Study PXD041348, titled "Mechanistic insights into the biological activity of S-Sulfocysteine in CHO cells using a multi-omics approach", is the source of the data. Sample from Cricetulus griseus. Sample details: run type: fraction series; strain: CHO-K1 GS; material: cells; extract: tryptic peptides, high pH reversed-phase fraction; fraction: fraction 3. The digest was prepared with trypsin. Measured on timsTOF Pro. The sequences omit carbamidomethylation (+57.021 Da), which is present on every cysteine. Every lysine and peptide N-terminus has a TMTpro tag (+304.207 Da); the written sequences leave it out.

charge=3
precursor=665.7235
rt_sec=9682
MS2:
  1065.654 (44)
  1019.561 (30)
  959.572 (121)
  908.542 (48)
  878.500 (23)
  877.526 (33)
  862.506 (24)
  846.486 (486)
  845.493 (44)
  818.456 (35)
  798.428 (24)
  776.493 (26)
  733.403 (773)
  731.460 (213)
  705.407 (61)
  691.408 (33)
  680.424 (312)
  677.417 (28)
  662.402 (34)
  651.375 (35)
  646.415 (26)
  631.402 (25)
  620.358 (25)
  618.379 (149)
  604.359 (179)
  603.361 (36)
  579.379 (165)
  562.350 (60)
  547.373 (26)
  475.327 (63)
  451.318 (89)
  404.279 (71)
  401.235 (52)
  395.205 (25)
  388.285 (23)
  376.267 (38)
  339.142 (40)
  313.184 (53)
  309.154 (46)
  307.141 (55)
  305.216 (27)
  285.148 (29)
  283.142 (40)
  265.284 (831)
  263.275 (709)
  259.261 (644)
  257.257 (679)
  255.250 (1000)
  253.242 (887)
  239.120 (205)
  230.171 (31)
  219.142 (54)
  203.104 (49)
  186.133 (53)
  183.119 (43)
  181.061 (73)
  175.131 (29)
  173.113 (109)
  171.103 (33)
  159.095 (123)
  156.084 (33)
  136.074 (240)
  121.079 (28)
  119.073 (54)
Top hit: VAEELIQDITQK
Confidence: 99%
Elemental formula: C76[13C]14H153N17[15N]4O28
Mass error: -2.9 ppm
Intensity explained: 25%
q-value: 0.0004
Precursor neutral mass: 1994.149 Da
Peptide ends: one end was not made by the enzyme
Order not shown by the fragments: A2-E3, D8-I9
Annotation:
  451.318 y1
  579.379 y2
  680.424 y3
  908.542 y5
  404.279 b1
  604.359 b3
  733.403 b4
  846.486 b5
  959.572 b6
  562.350 y2-NH3
  776.493 y4-NH3
  1019.561 y6-NH3
  705.407 a4
  305.216 tag ion